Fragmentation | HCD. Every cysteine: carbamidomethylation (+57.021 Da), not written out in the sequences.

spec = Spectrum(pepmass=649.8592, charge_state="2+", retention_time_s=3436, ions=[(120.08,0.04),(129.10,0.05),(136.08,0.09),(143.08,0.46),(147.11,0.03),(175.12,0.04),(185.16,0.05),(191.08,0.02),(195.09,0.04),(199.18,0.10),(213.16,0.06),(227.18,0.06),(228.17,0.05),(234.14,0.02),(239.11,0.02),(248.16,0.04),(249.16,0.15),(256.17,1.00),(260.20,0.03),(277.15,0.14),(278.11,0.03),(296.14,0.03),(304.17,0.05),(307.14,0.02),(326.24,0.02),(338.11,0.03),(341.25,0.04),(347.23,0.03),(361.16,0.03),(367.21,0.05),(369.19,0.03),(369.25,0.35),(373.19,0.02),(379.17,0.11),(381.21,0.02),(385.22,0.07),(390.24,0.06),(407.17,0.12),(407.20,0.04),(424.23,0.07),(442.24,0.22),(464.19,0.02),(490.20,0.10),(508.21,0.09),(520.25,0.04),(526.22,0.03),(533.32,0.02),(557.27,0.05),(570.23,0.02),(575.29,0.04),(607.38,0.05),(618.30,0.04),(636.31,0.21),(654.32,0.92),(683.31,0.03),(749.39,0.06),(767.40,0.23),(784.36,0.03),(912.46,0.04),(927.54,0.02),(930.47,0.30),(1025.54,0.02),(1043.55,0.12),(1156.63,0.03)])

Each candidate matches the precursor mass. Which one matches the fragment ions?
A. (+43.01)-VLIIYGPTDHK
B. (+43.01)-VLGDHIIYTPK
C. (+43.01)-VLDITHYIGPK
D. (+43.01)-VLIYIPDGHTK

Choose D, (+43.01)-VLIYIPDGHTK.

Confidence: almost certain, 99%
What each peak is: [(256.17, "b2"), (654.32, "y6"), (143.08, "b1"), (369.25, "b3"), (930.47, "y8"), (767.40, "y7"), (442.24, "y4"), (636.31, "y6-H2O"), (249.16, "internal-IY-CO"), (277.15, "internal-IY"), (1043.55, "y9"), (407.17, "internal-PDGH"), (199.18, "internal-LI-CO"), (136.08, "immonium Y"), (508.21, "internal-PDGHT"), (424.23, "y4-H2O"), (385.22, "y3"), (749.39, "y7-H2O"), (227.18, "internal-LI"), (390.24, "internal-LIY"), (228.17, "a2"), (557.27, "y5"), (129.10, "y1-H2O"), (367.21, "y3-H2O"), (248.16, "y2"), (912.46, "y8-H2O"), (195.09, "internal-GH"), (341.25, "a3"), (296.14, "internal-GHT"), (1156.63, "y10"), (147.11, "y1"), (1025.54, "y9-H2O"), (239.11, "internal-HT")]